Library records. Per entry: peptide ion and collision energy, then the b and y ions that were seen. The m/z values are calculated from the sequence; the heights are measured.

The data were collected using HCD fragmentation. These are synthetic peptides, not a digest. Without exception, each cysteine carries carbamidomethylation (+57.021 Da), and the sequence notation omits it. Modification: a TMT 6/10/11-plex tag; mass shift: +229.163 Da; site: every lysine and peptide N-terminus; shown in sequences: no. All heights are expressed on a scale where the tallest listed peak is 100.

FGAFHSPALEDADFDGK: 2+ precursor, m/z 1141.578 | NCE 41
    376.276:12 y1
    377.239:33 b1
    433.297:54 y2
    434.260:68 b2
    505.297:100 b3
    548.324:7 y3
    652.366:46 b4
    695.393:11 y4
    789.424:15 b5
    810.419:3 y5
    876.457:5 b6
    881.457:4 y6
    973.509:1 b7
    996.484:2 y7
    1044.546:1 b8
    1125.526:1 y8
    1406.700:1 y11

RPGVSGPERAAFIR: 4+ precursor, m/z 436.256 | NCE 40
    175.119:85 y1
    193.639:11 b1(2+)
    218.139:1 y3(2+)
    270.676:7 b3(2+)
    288.168:2 y7(3+)
    288.203:13 y2
    320.211:3 b4(2+)
    320.519:4 y8(3+)
    363.727:12 b5(2+)
    367.227:19 y6(2+)
    386.271:8 b1
    389.226:20 b9(3+)
    392.237:100 b6(2+)
    412.905:8 b10(3+)
    431.748:7 y7(2+)
    435.271:26 y3
    436.584:16 b11(3+)
    440.764:10 b7(2+)
    452.918:1 y13(3+)
    480.275:13 y8(2+)
    485.607:10 b12(3+)
    505.285:33 b8(2+)
    506.309:37 y4
    508.785:22 y9(2+)
    552.301:55 y10(2+)
    577.346:45 y5
    583.336:2 b9(2+)
    601.836:7 y11(2+)
    618.854:2 b10(2+)
    630.346:14 y12(2+)
    654.373:6 b11(2+)
    678.873:20 y13(2+)
    726.446:1 b5
    727.907:1 b12(2+)
    783.467:7 b6
    1009.563:2 b8

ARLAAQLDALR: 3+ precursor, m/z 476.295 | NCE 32
    175.119:46 y1
    229.158:13 b2(2+)
    285.700:2 b3(2+)
    288.203:2 y2
    294.179:1 y5(2+)
    301.207:1 b1
    321.218:4 b4(2+)
    356.737:5 b5(2+)
    359.240:51 y3
    420.766:16 b6(2+)
    474.267:14 y4
    477.308:5 b7(2+)
    534.822:100 b8(2+)
    570.340:45 b9(2+)
    587.351:15 y5
    626.882:15 b10(2+)
    715.410:8 y6
    786.447:5 y7
    857.484:3 y8
    970.568:2 y9
    1068.636:2 b8
    1139.673:3 b9

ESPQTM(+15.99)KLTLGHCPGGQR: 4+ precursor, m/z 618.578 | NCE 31
    175.119:9 y1
    257.640:10 y5(2+)
    337.656:8 y6(2+)
    359.213:3 b1
    360.199:2 y3
    406.185:10 y7(2+)
    417.220:5 y4
    434.696:5 y8(2+)
    446.245:7 b2
    491.238:2 y9(2+)
    514.273:100 y5
    541.762:2 y10(2+)
    543.298:2 b3
    567.303:2 y13(3+)
    600.003:16 b12(3+)
    638.852:7 b7(2+)
    643.671:2 y15(3+)
    653.346:26 b13(3+)
    671.356:6 b4
    674.304:28 y6
    695.394:7 b8(2+)
    745.918:7 b9(2+)
    766.398:4 b17(3+)
    772.404:10 b5
    776.933:2 y12(2+)
    802.460:11 b10(2+)
    811.363:5 y7
    830.971:26 b11(2+)
    868.384:11 y8
    899.500:9 b12(2+)
    900.974:4 y14(2+)
    981.468:5 y9
    1082.516:4 y10

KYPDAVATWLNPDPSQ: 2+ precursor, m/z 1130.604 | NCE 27
    147.076:5 y1
    234.108:5 y2
    331.161:71 y3
    446.188:6 y4
    543.241:100 y5
    587.428:7 b1
    652.884:14 b8(2+)
    657.284:37 y6
    745.924:19 b9(2+)
    750.491:9 b2
    770.368:7 y7
    802.466:34 b10(2+)
    859.488:69 b11(2+)
    908.014:8 b12(2+)
    956.447:6 y8
    962.571:16 b4
    965.527:96 b13(2+)
    1014.054:3 b14(2+)
    1033.608:4 b5
    1057.570:10 b15(2+)
    1128.532:2 y10
    1132.677:11 b6
    1203.714:11 b7
    1298.638:1 y12
    1304.761:9 b8
    1490.841:7 b9
    1603.925:14 b10
    1717.968:17 b11
    1930.047:3 b13

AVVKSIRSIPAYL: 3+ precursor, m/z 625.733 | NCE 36
    132.102:46 y1
    295.165:99 y2
    301.207:33 b1
    366.202:4 y3
    400.276:22 b2
    428.805:19 b4(2+)
    463.255:56 y4
    472.321:18 b5(2+)
    499.344:12 b3
    528.863:18 b6(2+)
    576.339:4 y5
    606.913:17 b7(2+)
    650.429:24 b8(2+)
    688.927:7 y10(2+)
    706.971:44 b9(2+)
    738.461:11 y11(2+)
    755.498:31 b10(2+)
    787.995:18 y12(2+)
    791.016:100 b11(2+)
    819.472:4 y7
    872.548:21 b12(2+)
    932.556:3 y8
    1019.588:6 y9

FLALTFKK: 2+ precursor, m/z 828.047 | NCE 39
    376.276:38 y1
    377.239:100 b1
    490.323:70 b2
    491.328:16 y4(2+)
    547.871:10 y5(2+)
    561.360:74 b3
    583.389:6 y6(2+)
    639.931:16 y7(2+)
    640.413:17 b7(2+)
    674.444:42 b4
    733.534:31 y2
    775.492:27 b5
    880.602:34 y3
    922.560:8 b6
    981.650:49 y4
    1094.734:29 y5
    1165.771:48 y6
    1278.855:23 y7
    1279.818:21 b7

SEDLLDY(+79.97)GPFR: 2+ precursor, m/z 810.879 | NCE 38
    175.119:45 y1
    317.202:18 b1
    322.187:4 y2
    419.240:11 y3
    446.245:19 b2
    561.272:93 b3
    674.356:32 b4
    719.291:100 y5
    787.440:27 b5
    834.318:12 y6
    902.467:73 b6
    947.402:9 y7
    1060.486:36 y8
    1145.496:7 b7
    1175.513:9 y9
    1202.518:15 b8
    1304.556:3 y10

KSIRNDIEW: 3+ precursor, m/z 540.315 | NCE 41
    205.097:33 y1
    294.218:7 b1(2+)
    337.734:13 b2(2+)
    394.276:22 b3(2+)
    529.348:10 b5(2+)
    586.861:100 b6(2+)
    643.403:13 b7(2+)
    674.460:3 b2
    707.925:7 b8(2+)
    1032.511:5 y8

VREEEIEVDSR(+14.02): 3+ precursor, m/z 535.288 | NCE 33
    189.135:3 y1
    243.174:2 b2(2+)
    276.167:100 y2
    307.695:2 b3(2+)
    372.216:5 b4(2+)
    391.194:2 y3
    436.737:8 b5(2+)
    490.262:4 y4
    493.279:3 b6(2+)
    557.801:12 b7(2+)
    607.335:3 b8(2+)
    619.305:4 y5
    664.848:73 b9(2+)
    708.364:1 b10(2+)
    732.389:2 y6

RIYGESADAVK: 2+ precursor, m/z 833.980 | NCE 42
    376.276:100 y1
    386.271:46 b1
    475.344:17 y2
    503.274:7 y8(2+)
    546.381:65 y3
    561.293:21 b8(2+)
    661.408:7 y4
    732.445:8 y5
    819.477:9 y6
    848.483:20 b5
    1005.541:7 y8
    1006.552:7 b7
    1121.579:99 b8
    1168.605:10 y9
    1281.689:8 y10